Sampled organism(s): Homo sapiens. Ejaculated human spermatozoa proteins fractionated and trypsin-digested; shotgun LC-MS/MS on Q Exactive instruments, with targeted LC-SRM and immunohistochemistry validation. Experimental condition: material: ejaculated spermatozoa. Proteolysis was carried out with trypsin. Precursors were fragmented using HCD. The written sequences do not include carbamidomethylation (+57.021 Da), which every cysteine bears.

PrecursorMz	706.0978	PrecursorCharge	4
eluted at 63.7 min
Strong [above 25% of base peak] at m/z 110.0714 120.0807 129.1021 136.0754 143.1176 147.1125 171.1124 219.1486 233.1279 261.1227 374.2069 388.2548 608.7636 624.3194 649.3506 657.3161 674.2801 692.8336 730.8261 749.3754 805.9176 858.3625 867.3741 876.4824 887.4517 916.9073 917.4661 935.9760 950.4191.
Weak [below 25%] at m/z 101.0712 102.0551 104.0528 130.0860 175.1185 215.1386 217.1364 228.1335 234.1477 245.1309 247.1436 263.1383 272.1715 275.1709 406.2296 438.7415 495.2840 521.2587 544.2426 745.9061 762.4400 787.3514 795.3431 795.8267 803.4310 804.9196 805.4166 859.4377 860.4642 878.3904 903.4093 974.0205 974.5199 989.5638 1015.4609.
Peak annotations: 102.0551 (immonium E), 104.0528 (immonium M), 110.0714 (immonium H), 129.1021 (y1-H2O), 130.0860 (y1-NH3), 136.0754 (immonium Y), 147.1125 (y1), 234.1477 (y2), 406.2296 (y4), 438.7415 (y8++), 495.2840 (y9++), 521.2587 (y5), 544.2426 (b9++), 608.7636 (b10++), 649.3506 (y6), 674.2801 (b6), 730.8261 (b12++), 762.4400 (y7), 787.3514 (b7), 795.3431 (b13++), 803.4310 (y15++), 858.3625 (b15-H2O++), 867.3741 (b15++), 876.4824 (y8), 916.9073 (b16++), 950.4191 (b8), 989.5638 (y9)
Plausible peptides:
#1 TREGN(deam)DLYHEMIESGVINLKDATSK	99%
Modifications: deamidation on N5; Monoisotopic mass: 2820.3600 Da; Matched intensity: 42%; Bonds covered: 16 of 24; Taxon: Homo sapiens